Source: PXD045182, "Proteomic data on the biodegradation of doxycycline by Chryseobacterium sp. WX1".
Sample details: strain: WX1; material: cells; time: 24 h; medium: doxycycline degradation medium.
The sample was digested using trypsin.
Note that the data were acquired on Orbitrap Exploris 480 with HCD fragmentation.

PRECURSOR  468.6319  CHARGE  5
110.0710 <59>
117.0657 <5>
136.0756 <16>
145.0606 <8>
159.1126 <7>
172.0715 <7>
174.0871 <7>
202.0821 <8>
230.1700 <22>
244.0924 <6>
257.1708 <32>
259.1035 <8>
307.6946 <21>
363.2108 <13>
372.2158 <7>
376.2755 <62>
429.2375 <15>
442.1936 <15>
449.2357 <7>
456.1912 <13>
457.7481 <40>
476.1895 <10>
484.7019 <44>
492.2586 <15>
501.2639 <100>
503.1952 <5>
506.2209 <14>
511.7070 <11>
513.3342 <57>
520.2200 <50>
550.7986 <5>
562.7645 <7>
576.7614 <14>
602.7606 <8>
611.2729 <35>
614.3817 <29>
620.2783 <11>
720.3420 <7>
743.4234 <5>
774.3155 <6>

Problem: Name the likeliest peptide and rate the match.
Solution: NSYHGNTHGALSVSGNETHK[TMT6plex] (confidence 99%)

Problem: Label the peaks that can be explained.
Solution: 501.2639: y7++, 376.2755: y1, 110.0710: H immonium, 513.3342: y2, 520.2200: b10++, 484.7019: b9++, 457.7481: y6++, 611.2729: b12-H2O++, 257.1708: y2++, 614.3817: y3, 230.1700: cleaved tag, 307.6946: y3++, 136.0756: Y immonium, 492.2586: y7-H2O++, 429.2375: y5++, 576.7614: b11++, 456.1912: b8++, 363.2108: y4-H2O++, 620.2783: b12++, 511.7070: b10-NH3++, 476.1895: b9-NH3++, 145.0606: SG internal, 202.0821: b2, 259.1035: SGN internal, 174.0871: a2, 449.2357: y6-NH3++, 372.2158: y4++, 172.0715: GN internal, 774.3155: b7, 244.0924: NE internal, 743.4234: y4, 117.0657: SG-CO internal, 550.7986: y8++

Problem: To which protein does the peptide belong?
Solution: Aspartate aminotransferase family protein (EU348_05490, A0A411DU21, Chryseobacterium indologenes), residues 130 to 149.

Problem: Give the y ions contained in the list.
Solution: y1, y2, y3, y4, y5, y6, y7 and y8.